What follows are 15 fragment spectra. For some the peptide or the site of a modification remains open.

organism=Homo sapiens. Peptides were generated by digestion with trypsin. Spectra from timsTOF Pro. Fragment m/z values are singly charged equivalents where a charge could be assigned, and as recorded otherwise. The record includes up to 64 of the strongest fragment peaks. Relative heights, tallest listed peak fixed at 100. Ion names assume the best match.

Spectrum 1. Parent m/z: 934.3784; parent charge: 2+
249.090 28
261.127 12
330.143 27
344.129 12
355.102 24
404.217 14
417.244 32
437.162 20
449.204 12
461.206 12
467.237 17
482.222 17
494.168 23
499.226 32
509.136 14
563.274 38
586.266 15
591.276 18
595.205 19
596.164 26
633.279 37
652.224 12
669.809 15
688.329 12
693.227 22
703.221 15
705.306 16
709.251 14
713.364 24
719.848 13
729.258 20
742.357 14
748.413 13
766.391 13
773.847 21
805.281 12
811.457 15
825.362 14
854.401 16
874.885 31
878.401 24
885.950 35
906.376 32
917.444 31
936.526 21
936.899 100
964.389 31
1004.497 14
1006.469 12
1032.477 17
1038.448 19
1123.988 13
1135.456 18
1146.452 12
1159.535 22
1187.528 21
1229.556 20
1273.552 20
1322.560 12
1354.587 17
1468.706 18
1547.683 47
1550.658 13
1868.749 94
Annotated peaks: 633.279 y4, 906.376 y7 +SDA, 1159.535 y10 +PGV, 1273.552 y12 +GG, 773.847 y14^2+ +IC(cam), 595.205 b4, 652.224 b5 +G, 709.251 b6 +G, 1146.452 b11-18
Top hit: C(cys)VIC(cam)GGPGVSDAYYC(cam)K, about even
Observed mass: 1866.742 Da

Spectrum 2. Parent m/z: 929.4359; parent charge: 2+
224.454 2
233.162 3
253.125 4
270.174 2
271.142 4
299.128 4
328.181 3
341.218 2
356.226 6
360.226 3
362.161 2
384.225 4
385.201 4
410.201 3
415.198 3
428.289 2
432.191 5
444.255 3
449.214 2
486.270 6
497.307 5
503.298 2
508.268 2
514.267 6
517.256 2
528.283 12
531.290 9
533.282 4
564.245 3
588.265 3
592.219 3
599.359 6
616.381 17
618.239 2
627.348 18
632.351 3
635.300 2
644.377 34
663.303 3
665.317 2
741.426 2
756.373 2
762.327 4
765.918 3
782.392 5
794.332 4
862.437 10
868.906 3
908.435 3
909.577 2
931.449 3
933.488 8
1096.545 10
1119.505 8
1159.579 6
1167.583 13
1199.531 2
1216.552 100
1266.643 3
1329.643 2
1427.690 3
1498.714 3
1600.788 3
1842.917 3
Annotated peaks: 533.282 y4, 632.351 y5 +V, 862.437 y7 +TE, 933.488 y8 +A, 1096.545 y9 +Y, 1167.583 y10 +A, 1266.643 y11 +V, 432.191 b4, 592.219 b5 +C(cam), 762.327 b7 +VA
Top hit: SC(cam)IAC(cam)VAYATEVAWTR, almost certain
Mods: carbamidomethylation on C2 and carbamidomethylation on C5
Theoretical neutral mass: 1856.8549 Da
Error: +1.2 ppm
Observed mass: 1856.857 Da
Specificity: one end was not made by the enzyme
Residues whose order the peaks leave open: S1-A4, T10-E11, A13-R16

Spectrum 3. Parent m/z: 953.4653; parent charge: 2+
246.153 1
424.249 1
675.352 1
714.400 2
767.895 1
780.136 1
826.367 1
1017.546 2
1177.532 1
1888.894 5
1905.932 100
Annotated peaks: 246.153 y2 +AR, 1177.532 b11, 1905.932 prec
Top hit: NEEDAAELVALAQAVNAR plus a sodium ion in place of a proton (+21.982 Da), site not determined, about even
Observed mass: 1904.916 Da

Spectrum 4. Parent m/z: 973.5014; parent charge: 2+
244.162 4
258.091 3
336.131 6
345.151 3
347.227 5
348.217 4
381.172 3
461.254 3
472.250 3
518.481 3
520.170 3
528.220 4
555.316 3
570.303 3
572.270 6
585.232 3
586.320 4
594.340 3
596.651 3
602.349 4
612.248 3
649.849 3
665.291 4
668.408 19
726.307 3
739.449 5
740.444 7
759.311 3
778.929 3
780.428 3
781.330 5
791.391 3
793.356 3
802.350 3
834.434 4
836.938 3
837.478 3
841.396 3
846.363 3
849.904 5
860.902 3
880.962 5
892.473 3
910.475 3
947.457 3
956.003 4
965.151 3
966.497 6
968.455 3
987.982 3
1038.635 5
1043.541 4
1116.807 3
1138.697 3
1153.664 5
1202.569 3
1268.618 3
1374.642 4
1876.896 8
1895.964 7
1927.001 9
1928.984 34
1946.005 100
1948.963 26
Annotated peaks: 347.227 y3 +LSK, 555.316 y5 +HA, 668.408 y6 +L, 739.449 y7 +A, 1038.635 y10 +TVV, 1153.664 y11 +D, 778.929 y15^2+, 880.962 y17^2+ +GF, 665.291 b7, 793.356 b8 +Q, 1374.642 b14-17, 791.391 b16-18^2+, 1946.005 prec
Top hit: QGGFSSTQDTVVALHALSK, almost certain
Mods: none
Theoretical neutral mass: 1944.9905 Da
Error: -1.2 ppm
Observed mass: 1944.988 Da
Specificity: one end was not made by the enzyme
Residues whose order the peaks leave open: Q1-G2, G3-F4, S5-T7, T10-V12, H15-A16, L17-K19

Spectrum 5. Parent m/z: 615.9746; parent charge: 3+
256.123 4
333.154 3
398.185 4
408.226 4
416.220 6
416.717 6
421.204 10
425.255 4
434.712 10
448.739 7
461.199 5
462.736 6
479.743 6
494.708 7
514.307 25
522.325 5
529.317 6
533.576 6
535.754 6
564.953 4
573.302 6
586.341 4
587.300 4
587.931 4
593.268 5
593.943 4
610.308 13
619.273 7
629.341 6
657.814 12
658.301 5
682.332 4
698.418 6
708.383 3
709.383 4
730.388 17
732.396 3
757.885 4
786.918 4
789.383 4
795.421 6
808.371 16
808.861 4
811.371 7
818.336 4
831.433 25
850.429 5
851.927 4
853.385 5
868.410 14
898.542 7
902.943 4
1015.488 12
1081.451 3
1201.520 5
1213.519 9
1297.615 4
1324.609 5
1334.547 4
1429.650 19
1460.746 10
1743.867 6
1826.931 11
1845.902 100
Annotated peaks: 514.307 y4, 629.341 y5 +D, 730.388 y6 +T, 831.433 y7 +T, 416.220 y7^2+, 1324.609 y10 +WC(cam)F, 789.383 y12^2+ +RP, 425.255 b3 +(+26)-ELR, 708.383 b5 +PW, 868.410 b6 +C(cam), 434.712 b6^2+, 1015.488 b7 +F, 1429.650 b11, 408.226 b3-17, 658.301 b10-17^2+, 610.308 prec-17^3+, 1845.902 prec
Top hit: (+26)-ELRPWC(cam)FTTDPNKR, more likely than not
Observed mass: 1844.902 Da

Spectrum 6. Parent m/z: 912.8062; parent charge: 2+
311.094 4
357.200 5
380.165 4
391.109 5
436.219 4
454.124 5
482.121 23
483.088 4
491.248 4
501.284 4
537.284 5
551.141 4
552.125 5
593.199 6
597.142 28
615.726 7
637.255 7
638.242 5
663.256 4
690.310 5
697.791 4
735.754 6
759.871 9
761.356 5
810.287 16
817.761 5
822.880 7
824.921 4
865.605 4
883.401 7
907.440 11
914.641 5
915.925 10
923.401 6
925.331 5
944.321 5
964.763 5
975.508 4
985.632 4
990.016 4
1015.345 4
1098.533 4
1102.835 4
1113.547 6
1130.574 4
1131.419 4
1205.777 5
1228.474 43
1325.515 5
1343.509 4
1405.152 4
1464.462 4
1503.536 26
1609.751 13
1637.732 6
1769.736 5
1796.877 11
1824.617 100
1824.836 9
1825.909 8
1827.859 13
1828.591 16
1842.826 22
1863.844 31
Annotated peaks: 638.242 y5, 810.287 y7 +GD, 1131.419 y10 +GYT, 1228.474 y11 +P, 1343.509 y12 +D, 1503.536 y13 +C(cam), 482.121 b3 +C(cys)VC(cam), 597.142 b4 +D, 1015.345 b8, 663.256 y12-18^2+, 454.124 a3, 1824.617 prec
Top hit: C(cys)VC(cam)DPGYTGDDC(cam)GMR, about even
Observed mass: 1823.598 Da

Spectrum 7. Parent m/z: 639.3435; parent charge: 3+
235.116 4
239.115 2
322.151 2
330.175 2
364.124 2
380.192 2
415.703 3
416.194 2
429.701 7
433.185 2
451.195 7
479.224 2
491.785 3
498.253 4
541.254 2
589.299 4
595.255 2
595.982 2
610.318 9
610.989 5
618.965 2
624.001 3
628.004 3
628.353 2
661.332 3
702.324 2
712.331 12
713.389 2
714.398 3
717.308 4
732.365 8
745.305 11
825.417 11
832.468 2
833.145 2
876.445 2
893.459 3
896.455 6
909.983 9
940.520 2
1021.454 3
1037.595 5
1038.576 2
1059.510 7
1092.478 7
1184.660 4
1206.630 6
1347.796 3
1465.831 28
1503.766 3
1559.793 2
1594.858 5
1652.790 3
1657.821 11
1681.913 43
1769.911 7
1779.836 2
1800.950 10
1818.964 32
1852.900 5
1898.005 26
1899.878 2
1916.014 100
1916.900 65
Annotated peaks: 713.389 y8, 940.520 y10 +AR, 1037.595 y11 +P, 1184.660 y12 +F, 628.353 y13^2+ +A, 1465.831 y15 +PL, 1594.858 y16 +E, 1681.913 y17 +S, 1818.964 y18 +H, 909.983 y18^2+, 235.116 b2 +PH, 322.151 b3 +S, 451.195 b4 +E, 661.332 b6 +PL, 732.365 b7 +A, 1769.911 b18, 1800.950 y18-18, 433.185 b4-18, 876.445 b18-18^2+, 1916.014 prec
Top hit: PHSEPLAFPARPGGAGNIK, almost certain
Mods: none
Theoretical neutral mass: 1915.0064 Da
Error: +1.2 ppm
Observed mass: 1915.009 Da
Residues whose order the peaks leave open: P5-L6, A10-R11, P12-I18

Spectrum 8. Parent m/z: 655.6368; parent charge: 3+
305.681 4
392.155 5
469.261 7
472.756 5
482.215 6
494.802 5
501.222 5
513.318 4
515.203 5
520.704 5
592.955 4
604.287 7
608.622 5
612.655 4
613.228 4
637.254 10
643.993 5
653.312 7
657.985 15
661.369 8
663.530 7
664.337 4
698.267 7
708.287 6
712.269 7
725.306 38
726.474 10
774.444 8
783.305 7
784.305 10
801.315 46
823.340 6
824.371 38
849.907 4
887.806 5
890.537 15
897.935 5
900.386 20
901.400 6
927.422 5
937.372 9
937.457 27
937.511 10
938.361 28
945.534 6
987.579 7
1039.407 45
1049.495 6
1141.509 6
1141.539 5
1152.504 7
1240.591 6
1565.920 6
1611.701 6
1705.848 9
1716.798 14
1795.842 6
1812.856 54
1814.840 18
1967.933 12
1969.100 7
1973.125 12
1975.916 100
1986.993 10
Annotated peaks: 482.215 y3 +FC(cam)R, 725.306 y5 +EN, 824.371 y6 +V, 937.457 y7 +L, 801.315 b7, 900.386 b8 +V, 1141.539 b10 +QL, 1240.591 b11 +V, 708.287 y5-17, 653.312 y11-17^2+, 712.269 b6-18, 783.305 b7-18, 392.155 b7-18^2+
Top hit: HQDFN(deam)SAVQLVENFC(cam)R, about even; or HQ(deam)DFNSAVQLVENFC(cam)R, less likely
Observed mass: 1963.889 Da

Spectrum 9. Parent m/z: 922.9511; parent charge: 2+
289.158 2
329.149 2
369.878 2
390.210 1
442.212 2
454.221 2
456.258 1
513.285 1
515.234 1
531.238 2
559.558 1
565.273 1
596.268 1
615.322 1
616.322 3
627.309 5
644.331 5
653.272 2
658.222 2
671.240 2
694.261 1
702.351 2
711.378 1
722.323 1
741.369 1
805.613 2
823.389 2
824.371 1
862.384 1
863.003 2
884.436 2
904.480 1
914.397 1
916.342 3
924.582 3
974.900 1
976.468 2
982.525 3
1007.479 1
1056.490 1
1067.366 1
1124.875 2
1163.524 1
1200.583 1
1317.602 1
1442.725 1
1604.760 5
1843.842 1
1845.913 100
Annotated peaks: 390.210 y3 +SQR, 615.322 y5 +PQ, 702.351 y6 +S, 862.384 y7 +C(cam), 1200.583 y11, 644.331 b6, 741.369 b7 +P, 982.525 b10 +GAL, 627.309 b6-17, 616.322 y5 13C
Top hit: STVIENPGALC(cam)SPQSQR at M+1, about even
Observed mass: 1843.888 Da (M+1 peak)

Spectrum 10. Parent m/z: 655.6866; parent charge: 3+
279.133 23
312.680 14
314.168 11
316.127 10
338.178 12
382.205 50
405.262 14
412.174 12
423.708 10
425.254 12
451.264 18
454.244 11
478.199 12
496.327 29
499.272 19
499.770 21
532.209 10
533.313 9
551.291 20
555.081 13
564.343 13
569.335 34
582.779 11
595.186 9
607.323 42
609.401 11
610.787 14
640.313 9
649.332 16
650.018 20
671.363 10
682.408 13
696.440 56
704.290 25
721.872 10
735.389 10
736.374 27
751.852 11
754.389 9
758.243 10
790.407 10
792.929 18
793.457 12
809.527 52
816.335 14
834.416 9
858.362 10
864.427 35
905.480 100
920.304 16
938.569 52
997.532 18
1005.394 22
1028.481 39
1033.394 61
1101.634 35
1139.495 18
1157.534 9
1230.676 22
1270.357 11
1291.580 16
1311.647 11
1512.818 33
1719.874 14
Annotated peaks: 496.327 y4, 609.401 y5 +L, 696.440 y6 +S, 809.527 y7 +I, 405.262 y7^2+, 938.569 y8 +E, 1101.634 y9 +Y, 1230.676 y10 +E, 1512.818 y13 +PGQ, 382.205 b4, 607.323 b7 +APG, 735.389 b8 +Q, 864.427 b9 +E, 1719.874 b16, 671.363 y11-17^2+, 1139.495 b11-17, 650.018 prec-17^3+, 704.290 int PGQEYE
Top hit: QT(-h2o)GLAPGQEYEISLHIVK, more likely than not
Observed mass: 1964.038 Da

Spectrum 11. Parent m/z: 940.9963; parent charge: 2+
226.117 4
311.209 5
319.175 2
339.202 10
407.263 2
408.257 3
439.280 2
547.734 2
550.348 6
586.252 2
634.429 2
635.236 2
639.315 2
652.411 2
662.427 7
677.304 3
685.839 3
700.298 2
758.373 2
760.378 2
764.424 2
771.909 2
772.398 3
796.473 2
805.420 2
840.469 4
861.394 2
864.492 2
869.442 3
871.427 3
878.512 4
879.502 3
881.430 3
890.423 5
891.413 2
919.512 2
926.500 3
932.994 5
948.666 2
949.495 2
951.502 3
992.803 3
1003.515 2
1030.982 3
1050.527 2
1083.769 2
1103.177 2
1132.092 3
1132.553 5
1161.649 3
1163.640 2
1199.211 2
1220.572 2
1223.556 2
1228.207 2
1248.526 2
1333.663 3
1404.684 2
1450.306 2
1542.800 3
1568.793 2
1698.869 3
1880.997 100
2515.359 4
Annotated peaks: 677.304 y5, 890.423 y8 +AAA, 1003.515 y9 +L, 1132.553 y10 +E, 1542.800 y14, 771.909 y14^2+, 226.117 b3 +PGA, 339.202 b4 +L, 662.427 b7 +PLL, 878.512 b9 +SE, 311.209 a4, 634.429 a7, 1880.997 prec
Top hit: PGALPLLSELAAADNC(cam)LR, highly likely
Mods: carbamidomethylation on C16
Theoretical neutral mass: 1879.9826 Da
Error: -2.4 ppm
Observed mass: 1879.978 Da
Residues whose order the peaks leave open: P1-A3, P5-L7, D14-R18

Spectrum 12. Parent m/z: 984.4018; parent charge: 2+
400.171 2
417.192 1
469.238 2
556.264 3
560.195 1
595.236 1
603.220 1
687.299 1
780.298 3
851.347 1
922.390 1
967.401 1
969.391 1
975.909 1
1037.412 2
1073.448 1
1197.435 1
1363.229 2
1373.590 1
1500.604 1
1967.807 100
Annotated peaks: 595.236 y4, 780.298 y6 +GQ, 851.347 y7 +A, 922.390 y8 +A, 1037.412 y9 +D, 1197.435 y10 +C(cam), 469.238 b5, 556.264 b6 +S, 1373.590 b14, 417.192 y3-18, 975.909 prec-17^2+
Top hit: PQGSVSSQC(cam)DAAGQC(cam)QC(cam)K, highly likely
Mods: carbamidomethylation on C9, carbamidomethylation on C15 and carbamidomethylation on C17
Theoretical neutral mass: 1966.7931 Da
Error: -2.1 ppm
Observed mass: 1966.789 Da
Specificity: one end was not made by the enzyme
Residues whose order the peaks leave open: P1-V5, S7-Q8, G13-Q14, C15-K18

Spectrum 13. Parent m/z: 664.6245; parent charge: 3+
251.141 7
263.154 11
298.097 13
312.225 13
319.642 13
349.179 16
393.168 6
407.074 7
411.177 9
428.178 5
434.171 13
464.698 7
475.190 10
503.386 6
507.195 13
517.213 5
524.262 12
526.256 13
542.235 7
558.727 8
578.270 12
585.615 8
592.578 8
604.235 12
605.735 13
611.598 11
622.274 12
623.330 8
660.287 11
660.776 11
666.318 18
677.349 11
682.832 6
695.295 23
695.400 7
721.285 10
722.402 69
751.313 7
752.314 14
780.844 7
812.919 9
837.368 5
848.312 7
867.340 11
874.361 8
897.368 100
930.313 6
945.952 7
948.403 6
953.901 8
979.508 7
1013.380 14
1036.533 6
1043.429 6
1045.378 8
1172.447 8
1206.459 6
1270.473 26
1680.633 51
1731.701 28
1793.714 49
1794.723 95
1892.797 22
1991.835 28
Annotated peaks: 349.179 y3 +SSR, 751.313 y7, 1013.380 y9 +M(ox)N(deam), 507.195 y9^2+, 1270.473 y11 +PC(cam), 1680.633 y14 +C(cam)HL, 1793.714 y15 +I, 897.368 y15^2+, 1892.797 y16 +V, 312.225 b3 +VVI, 722.402 b6 +C(cam)HL, 475.190 y9-64^2+, 1206.459 y11-64, 524.262 int IC(cam)HL, 1794.723 y15 13C
Top hit: VVIC(cam)HLPC(cam)M(ox)N(deam)GGQC(cam)SSR, about even
Observed mass: 1990.852 Da

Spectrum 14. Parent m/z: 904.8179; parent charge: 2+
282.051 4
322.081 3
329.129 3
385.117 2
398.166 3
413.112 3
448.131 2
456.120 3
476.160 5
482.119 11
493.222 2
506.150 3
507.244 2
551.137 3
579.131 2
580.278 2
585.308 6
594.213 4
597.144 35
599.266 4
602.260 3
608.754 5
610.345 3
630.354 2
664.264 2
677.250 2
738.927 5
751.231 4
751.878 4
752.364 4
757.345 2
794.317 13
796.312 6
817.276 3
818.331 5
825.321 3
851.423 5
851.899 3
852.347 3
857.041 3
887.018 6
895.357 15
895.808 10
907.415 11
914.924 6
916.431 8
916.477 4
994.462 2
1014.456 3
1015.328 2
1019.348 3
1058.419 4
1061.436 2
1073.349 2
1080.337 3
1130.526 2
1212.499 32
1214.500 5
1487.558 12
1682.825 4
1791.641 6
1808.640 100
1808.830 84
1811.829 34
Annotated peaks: 493.222 y4, 794.317 y7 +GED, 895.357 y8 +T, 1058.419 y9 +Y, 1212.499 y11 +PG, 664.264 y12^2+ +D, 1487.558 y13 +C(cam), 482.119 b3 +C(cys)VC(cam), 597.144 b4 +D, 751.231 b6 +PG, 1015.328 b8 +YT, 579.131 b4-18, 895.808 prec-18^2+, 1808.640 prec
Top hit: C(cys)VC(cam)DPGYTGEDC(cam)GTR, highly likely
Mods: cysteinylation on C1, carbamidomethylation on C3 and carbamidomethylation on C12
Theoretical neutral mass: 1807.6270 Da
Error: -3.2 ppm
Observed mass: 1807.621 Da
Residues whose order the peaks leave open: C1-V2, P5-G6, G9-D11, C12-R15

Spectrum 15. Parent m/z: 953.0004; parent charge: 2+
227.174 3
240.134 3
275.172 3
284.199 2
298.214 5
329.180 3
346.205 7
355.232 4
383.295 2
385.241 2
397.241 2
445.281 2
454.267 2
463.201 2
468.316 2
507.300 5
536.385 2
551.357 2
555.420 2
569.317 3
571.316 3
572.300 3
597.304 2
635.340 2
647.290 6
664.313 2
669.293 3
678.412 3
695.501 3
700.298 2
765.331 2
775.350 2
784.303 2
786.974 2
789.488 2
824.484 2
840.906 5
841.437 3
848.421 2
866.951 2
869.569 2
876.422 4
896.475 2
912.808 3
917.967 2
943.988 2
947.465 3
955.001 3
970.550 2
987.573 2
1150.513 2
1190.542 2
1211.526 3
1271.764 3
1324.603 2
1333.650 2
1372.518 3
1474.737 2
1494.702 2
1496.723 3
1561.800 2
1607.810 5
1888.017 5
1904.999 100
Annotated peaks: 275.172 y2 +QK, 346.205 y3 +A, 647.290 y6 +EGD, 784.303 y7 +D(na), 1211.526 y11, 1324.603 y12 +I, 1494.702 y14 +GL, 1607.810 y15 +I, 896.475 y17^2+ +LA, 227.174 b2 +IL, 298.214 b3 +A, 468.316 b5 +IG, 329.180 y3-17, 943.988 prec-18^2+, 1904.999 prec
Top hit: ILAIGLINEALDEGDAQK with a sodium ion in place of a proton (+21.982 Da); the site is not settled, highly likely
Observed mass: 1903.986 Da